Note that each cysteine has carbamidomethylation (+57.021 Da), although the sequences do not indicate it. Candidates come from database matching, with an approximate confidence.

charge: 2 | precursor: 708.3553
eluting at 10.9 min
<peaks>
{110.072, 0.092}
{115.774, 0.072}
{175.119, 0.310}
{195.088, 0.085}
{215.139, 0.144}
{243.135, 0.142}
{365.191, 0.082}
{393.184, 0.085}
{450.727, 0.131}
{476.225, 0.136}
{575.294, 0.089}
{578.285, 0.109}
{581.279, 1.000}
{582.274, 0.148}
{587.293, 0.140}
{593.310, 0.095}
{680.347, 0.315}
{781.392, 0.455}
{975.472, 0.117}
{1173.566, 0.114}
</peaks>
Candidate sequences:
1. IEPTGHTVPHGDR (prob. 0.99)
Precursor error: +0.5 ppm; Backbone bonds with an ion: 6 of 12; Source protein: Valine--tRNA ligase (valS, A0A1I7NEK1)
Ions assigned:
- 581.279: y(5)
- 781.392: y(7)
- 680.347: y(6)
- 175.119: y(1)
- 215.139: a(2)
- 243.135: b(2)
- 587.293: y(11) 2+
- 450.727: y(8)-H2O 2+
- 975.472: y(9)
- 1173.566: y(11)
- 578.285: y(11)-H2O 2+
- 110.072: immonium H
- 195.088: int. GH

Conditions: The sample was taken from Hyphomicrobium sp. MC8b. Recorded for this sample: strain: MC8b; material: cells; medium: mineral minimal medium; time: exponential phase; genome: PRJEB40967. The peptides result from digestion with trypsin. Note that the instrument was Q Exactive HF.